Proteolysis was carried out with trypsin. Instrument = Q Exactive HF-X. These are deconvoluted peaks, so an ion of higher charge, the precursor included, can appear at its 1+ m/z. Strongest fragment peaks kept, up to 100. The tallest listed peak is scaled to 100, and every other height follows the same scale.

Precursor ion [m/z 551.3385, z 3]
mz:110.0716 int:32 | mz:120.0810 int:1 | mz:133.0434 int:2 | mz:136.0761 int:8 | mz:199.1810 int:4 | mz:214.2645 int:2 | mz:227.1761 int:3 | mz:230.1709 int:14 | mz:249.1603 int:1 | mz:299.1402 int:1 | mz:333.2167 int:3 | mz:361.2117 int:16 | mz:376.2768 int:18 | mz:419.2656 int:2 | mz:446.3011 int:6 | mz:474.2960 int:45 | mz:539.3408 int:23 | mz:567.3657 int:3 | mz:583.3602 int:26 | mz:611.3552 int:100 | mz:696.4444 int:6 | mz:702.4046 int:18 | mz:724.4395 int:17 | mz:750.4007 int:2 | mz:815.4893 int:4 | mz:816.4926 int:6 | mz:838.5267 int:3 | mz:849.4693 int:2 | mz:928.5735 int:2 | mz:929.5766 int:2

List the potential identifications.
- [TMT6plex]-MIHILLYYK[TMT6plex] | near certain

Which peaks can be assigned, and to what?
y1 at 376.2768, y2 at 539.3408, y3 at 702.4046, y4 at 815.4893, y5 at 928.5735, b1 at 361.2117, b2 at 474.2960, b3 at 611.3552, b4 at 724.4395, b5^2 at 419.2656, a1 at 333.2167, a2 at 446.3011, a3 at 583.3602, a4 at 696.4444, int IL-CO at 199.1810, int IL at 227.1761, imm. H at 110.0716, imm. Y at 136.0761, intact tag at 230.1709

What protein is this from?
26S proteasome non-ATPase regulatory subunit 10 (PSMD10, O75832), residues 154 to 162.